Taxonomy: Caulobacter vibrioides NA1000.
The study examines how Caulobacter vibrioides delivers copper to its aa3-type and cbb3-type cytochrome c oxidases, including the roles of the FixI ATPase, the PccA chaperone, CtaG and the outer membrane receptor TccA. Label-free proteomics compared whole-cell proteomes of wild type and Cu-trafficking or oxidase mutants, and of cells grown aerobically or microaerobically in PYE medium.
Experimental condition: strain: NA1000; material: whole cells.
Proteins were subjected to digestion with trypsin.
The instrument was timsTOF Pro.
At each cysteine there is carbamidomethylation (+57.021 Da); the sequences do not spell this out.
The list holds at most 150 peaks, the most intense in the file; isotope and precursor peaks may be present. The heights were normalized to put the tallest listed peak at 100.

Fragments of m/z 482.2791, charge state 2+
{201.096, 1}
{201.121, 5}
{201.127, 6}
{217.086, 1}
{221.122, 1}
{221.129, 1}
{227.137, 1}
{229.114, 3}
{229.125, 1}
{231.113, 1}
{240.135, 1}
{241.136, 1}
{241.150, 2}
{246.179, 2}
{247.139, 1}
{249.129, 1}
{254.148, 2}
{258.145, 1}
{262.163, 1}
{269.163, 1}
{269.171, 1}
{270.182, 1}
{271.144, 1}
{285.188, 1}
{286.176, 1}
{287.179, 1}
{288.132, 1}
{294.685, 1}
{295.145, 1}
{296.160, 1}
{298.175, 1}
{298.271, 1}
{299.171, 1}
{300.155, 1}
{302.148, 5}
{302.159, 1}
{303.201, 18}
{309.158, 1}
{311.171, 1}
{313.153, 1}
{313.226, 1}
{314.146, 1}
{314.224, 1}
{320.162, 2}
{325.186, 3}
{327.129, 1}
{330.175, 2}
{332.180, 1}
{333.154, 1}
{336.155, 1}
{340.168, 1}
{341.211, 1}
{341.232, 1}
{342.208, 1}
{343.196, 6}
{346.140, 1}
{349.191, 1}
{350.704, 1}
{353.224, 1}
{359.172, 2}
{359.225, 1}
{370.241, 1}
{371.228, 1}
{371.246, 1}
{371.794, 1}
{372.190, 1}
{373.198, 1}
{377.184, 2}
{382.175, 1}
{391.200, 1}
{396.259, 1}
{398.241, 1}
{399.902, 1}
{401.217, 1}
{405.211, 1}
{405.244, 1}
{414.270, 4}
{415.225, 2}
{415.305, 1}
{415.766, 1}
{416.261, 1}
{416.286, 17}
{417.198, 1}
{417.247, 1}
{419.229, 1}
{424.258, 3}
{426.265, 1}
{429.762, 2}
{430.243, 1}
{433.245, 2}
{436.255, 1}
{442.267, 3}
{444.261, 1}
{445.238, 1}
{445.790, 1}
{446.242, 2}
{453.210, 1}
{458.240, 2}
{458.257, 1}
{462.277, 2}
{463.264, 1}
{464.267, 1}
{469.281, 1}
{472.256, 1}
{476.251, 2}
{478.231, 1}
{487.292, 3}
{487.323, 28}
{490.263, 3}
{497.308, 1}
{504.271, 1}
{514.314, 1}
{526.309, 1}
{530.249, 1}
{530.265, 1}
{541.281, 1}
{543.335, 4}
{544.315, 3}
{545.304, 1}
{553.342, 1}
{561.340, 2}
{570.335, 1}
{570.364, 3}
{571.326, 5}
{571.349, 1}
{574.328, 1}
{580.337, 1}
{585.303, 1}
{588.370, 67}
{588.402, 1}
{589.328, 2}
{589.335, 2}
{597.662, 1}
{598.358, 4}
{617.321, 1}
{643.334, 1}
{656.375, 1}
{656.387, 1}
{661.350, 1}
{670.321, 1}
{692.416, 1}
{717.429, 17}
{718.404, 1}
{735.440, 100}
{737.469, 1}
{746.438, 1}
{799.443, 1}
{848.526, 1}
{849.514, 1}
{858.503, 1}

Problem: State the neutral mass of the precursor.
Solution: The value is 962.544 Da, the product of (m/z − 1.00728) and 2.

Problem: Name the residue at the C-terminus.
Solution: Lysine, i.e. K.

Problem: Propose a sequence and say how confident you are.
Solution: DLFTALGVK
Probability correct: 99%
Not ruled out: none

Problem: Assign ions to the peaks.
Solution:
201.121 → a2
229.114 → b2
246.179 → y2
270.182 → LGV internal
286.176 → y3-NH3
294.685 → y6(2+)
302.148 → FTA-H2O internal
303.201 → y3
320.162 → FTA internal
343.196 → TALG internal
416.286 → y4
433.245 → LFTA internal
487.323 → y5
530.265 → b5-H2O
570.364 → y6-H2O
571.349 → y6-NH3
588.370 → y6
661.350 → b6
717.429 → y7-H2O
718.404 → y7-NH3
735.440 → y7
799.443 → b8-H2O
848.526 → y8

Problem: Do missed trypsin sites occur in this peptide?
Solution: Count: 0.

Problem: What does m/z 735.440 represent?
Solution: m/z 735.440 is due to y7, that is, the last 7 residues (FTALGVK), charge 1+.